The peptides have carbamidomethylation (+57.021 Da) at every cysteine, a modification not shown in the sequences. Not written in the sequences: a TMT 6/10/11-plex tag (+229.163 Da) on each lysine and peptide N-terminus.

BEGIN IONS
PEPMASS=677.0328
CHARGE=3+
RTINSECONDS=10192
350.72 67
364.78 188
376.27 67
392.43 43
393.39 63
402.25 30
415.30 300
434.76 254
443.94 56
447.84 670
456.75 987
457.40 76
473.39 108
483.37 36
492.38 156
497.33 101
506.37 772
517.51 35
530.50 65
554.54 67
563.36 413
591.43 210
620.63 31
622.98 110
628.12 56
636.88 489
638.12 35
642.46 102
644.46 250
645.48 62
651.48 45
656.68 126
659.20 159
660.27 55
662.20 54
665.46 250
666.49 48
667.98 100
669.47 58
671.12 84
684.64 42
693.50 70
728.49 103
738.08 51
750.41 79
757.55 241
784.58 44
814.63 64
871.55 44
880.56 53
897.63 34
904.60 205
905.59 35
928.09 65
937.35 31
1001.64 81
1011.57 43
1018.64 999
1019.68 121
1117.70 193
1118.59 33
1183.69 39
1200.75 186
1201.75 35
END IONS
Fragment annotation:
  402.25 y3
  530.50 y4
  644.46 y5
  757.55 y6
  904.60 y7
  1018.64 y8
  1117.70 y9
  1200.75 y10
  651.48 y11²⁺
  591.43 b3
  728.49 b4
  364.78 b4²⁺
  415.30 b5²⁺
  456.75 b6²⁺
  1011.57 b7
  506.37 b7²⁺
  636.88 b9²⁺
  693.50 b10²⁺
  750.41 b11²⁺
  814.63 b12²⁺
  871.55 b13²⁺
  928.09 b14²⁺
  1001.64 y8-NH3
  1183.69 y10-NH3
  642.46 y11-H2O²⁺
  497.33 b7-H2O²⁺
  563.36 b8²⁺ or a3
  671.12 precursor-H2O³⁺
  645.48 y5 M+1
  905.59 y7 M+1
  1019.68 y8 M+1
  1118.59 y9 M+1
  1201.75 y10 M+1
Best hit: DVFHTT(-18.01)VNFINQNLR (good, 85%)
Modifications: dehydration on T6 | Molecular formula: C89[13C]4H142N25[15N]O25 | Precursor mass error: +1.1 ppm | Explained intensity: 69% | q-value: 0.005 | Protein: BH3-interacting domain death agonist (BID, P55957) | Protein positions: 169-183 | Protein's organism: Homo sapiens | Residues whose order the peaks leave open: D1-F3

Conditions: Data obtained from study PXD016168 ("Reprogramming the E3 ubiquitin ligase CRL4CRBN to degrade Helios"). The sample was sourced from Homo sapiens. The sample: run type: fraction series; strain: Jurkat; material: cells; health: T-cell acute lymphoblastic leukemia cell line; time: 4 hours; tmt channels: vehicle (DMSO) x3, ALV1 1 µM, ALV2 1 µM; fraction: 18. The digest was prepared with trypsin. Instrument = Orbitrap Fusion Lumos; fragmentation = CID. Expect fragment mass errors of up to 0.5 m/z.